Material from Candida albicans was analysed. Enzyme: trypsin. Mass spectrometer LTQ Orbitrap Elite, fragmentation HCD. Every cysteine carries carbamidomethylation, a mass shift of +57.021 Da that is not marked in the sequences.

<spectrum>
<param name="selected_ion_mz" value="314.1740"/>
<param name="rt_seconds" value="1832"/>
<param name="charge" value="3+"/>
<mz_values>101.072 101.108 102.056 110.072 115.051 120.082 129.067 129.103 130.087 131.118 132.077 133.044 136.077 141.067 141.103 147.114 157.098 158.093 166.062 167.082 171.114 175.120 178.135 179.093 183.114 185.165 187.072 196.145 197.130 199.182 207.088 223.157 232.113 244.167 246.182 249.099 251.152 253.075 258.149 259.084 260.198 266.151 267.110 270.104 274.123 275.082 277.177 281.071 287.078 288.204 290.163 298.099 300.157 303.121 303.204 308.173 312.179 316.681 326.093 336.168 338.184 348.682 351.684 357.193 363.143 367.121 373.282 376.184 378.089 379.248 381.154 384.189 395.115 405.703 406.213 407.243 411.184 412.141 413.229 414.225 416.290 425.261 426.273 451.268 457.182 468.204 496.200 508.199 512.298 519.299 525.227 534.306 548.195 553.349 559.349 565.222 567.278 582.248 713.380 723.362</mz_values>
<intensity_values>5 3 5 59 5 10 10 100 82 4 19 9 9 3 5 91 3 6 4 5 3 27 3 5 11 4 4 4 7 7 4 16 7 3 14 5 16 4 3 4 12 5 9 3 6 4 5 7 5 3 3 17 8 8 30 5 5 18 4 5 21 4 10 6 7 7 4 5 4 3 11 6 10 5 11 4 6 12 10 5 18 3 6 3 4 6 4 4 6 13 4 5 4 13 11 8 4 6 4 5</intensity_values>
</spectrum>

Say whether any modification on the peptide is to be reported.
No modification to report.

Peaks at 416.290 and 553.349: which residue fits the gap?
A gap of 137.059 fits histidine (H), residue mass 137.059.

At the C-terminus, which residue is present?
Lysine, symbol K.

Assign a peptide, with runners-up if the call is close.
1. LNCHIGVK, 0.99

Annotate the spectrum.
101.108 (Imm-K); 110.072 (Imm-H); 129.103 (y1-H2O); 130.087 (y1-NH3); 133.044 (Imm-C(cam)); 147.114 (y1); 246.182 (y2); 277.177 (y5++); 303.204 (y3); 308.173 (p-H2O+++); 348.682 (y6-NH3++); 357.193 (y6++); 405.703 (y7-NH3++); 407.243 (HIGV internal); 411.184 (CHI internal); 412.141 (NCH internal); 416.290 (y4); 468.204 (CHIG internal); 508.199 (b4-NH3); 525.227 (b4); 553.349 (y5); 713.380 (y6)

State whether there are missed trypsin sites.
Zero.

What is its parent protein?
Ubiquitin carboxyl-terminal hydrolase (UBP6, A0A1D8PC77), residues 241 to 248.

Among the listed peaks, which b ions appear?
b4.